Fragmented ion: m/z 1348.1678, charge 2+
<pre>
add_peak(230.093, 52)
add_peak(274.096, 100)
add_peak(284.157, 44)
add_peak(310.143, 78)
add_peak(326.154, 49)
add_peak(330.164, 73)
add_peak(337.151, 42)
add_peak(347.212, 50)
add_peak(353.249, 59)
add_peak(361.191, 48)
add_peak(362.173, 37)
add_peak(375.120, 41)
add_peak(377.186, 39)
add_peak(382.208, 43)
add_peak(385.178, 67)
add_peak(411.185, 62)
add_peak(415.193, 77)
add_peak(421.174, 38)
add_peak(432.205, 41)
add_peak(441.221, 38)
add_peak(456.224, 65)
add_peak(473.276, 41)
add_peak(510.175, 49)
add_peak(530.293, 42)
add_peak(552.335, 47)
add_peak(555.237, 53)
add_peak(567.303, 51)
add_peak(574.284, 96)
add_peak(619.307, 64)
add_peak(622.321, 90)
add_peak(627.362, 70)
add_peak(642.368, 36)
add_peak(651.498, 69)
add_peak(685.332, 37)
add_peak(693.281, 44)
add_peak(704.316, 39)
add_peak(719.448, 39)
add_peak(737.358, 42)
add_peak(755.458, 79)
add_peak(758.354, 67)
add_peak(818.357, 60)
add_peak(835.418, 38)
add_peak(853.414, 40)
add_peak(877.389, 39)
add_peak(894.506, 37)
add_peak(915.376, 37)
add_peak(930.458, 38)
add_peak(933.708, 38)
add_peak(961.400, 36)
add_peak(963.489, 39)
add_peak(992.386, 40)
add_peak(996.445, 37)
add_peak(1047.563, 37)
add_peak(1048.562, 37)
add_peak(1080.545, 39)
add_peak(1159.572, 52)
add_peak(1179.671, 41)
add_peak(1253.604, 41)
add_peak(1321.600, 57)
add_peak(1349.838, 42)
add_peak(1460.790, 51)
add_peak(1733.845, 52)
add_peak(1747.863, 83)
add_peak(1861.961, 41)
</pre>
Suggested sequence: SADFVVESIGSEVGTLGFAIEGPSQAK
ID confidence: 0.60
Competing matches: something else - 0.40
Observed mass: 2694.321 Da
Peak annotations:
| m/z | ion |
|---|---|
| 421.174 | b4 |
| 530.293 | y5 |
| 619.307 | b6 |
| 930.458 | b9-H2O |
| 1047.563 | y10 |
| 1048.562 | y10 13C |
| 1747.863 | y18 |

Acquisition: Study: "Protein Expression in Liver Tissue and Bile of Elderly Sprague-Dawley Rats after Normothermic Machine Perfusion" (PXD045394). Sample source (organism): Rattus norvegicus. The sample: strain: Sprague-Dawley; material: liver tissue. The sample was digested using trypsin. For these measurements the instrument was impact II.